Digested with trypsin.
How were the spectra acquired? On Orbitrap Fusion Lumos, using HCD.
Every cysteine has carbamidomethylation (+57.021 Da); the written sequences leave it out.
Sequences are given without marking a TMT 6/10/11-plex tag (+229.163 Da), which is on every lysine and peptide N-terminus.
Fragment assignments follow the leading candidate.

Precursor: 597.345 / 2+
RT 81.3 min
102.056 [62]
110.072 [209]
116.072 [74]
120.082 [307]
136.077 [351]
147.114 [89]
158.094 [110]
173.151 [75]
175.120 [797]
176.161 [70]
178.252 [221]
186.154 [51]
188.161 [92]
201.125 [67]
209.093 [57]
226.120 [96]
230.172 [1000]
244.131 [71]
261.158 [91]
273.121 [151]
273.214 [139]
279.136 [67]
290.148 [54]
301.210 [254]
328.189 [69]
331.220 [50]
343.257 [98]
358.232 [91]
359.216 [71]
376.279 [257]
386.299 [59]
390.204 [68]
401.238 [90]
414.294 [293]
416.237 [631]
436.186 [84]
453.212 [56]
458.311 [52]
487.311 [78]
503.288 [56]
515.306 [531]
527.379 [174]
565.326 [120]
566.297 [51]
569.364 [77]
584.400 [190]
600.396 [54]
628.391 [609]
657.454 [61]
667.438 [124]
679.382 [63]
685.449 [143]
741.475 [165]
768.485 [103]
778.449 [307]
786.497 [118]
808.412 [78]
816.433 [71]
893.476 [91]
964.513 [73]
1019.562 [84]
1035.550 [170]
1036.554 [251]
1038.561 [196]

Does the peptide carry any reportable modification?
None.

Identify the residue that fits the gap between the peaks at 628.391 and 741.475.
Gap 113.084: leucine or isoleucine (L/I), residue mass 113.084.

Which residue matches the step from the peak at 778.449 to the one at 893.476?
A difference of 115.027 is observed; it matches aspartate (D), residue mass 115.027.

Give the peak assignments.
tag ion	230.17
y1	175.12
b2	416.24
b4	628.39
b3	515.31
Imm-Y	136.08
y6	778.45
b1	301.21
b5	741.48
y2-NH3	273.12
a1	273.21
y1-NH3	158.09
y7	893.48
y3-NH3	436.19
b7	1019.56
a3	487.31
internal DVL	328.19
y5	679.38
y3	453.21
a4	600.40
y2	290.15
y4	566.30

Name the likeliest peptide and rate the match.
1. ADVLIYDR [0.99]